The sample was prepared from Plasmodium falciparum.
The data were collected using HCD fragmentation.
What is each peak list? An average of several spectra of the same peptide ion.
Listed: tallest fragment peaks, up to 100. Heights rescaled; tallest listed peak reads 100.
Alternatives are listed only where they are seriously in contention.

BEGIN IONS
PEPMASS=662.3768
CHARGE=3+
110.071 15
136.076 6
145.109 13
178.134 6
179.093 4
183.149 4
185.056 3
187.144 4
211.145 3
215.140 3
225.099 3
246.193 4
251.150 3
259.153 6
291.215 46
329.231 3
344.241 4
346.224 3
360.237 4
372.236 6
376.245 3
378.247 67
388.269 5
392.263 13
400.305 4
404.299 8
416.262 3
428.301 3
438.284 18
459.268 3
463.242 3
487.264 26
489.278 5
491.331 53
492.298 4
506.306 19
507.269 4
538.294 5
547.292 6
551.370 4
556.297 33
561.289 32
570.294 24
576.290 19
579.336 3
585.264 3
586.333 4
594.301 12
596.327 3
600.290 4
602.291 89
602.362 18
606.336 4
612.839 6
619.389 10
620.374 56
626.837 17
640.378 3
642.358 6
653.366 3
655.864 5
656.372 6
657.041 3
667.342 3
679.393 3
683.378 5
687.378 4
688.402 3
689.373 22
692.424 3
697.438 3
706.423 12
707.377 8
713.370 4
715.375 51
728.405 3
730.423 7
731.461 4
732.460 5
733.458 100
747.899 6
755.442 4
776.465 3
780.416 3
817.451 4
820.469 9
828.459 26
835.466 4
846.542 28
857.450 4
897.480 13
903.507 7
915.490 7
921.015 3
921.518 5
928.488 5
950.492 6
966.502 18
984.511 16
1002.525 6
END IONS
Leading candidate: (itraq4)-NIDDIISSHILEISK(itraq4), almost certain
Elemental formula: C82[13C]6H149N21[15N]2O28 | Monoisotopic mass: 1984.1084 Da | Intensity explained: 65% | Backbone bonds with an ion: 14 of 14
What each peak is:
- 291.215: y1
- 378.247: y2
- 491.331: y3
- 620.374: y4
- 733.458: y5
- 846.542: y6
- 579.336: y9^2+
- 692.424: y11^2+
- 259.153: b1
- 372.236: b2
- 487.264: b3
- 602.291: b4
- 715.375: b5
- 828.459: b6
- 915.490: b7
- 1002.525: b8
- 570.294: b9^2+
- 626.837: b10^2+
- 683.378: b11^2+
- 747.899: b12^2+
- 360.237: y2-H2O
- 602.362: y4-H2O
- 585.264: b4-NH3
- 897.480: b7-H2O
- 984.511: b8-H2O
- 561.289: b9-H2O^2+
- 344.241: a2
- 459.268: a3
- 687.378: a5
- 656.372: parent-H2O^3+
- 225.099: internal SH
- 251.150: internal HI
- 110.071: immonium H
- 145.109: intact tag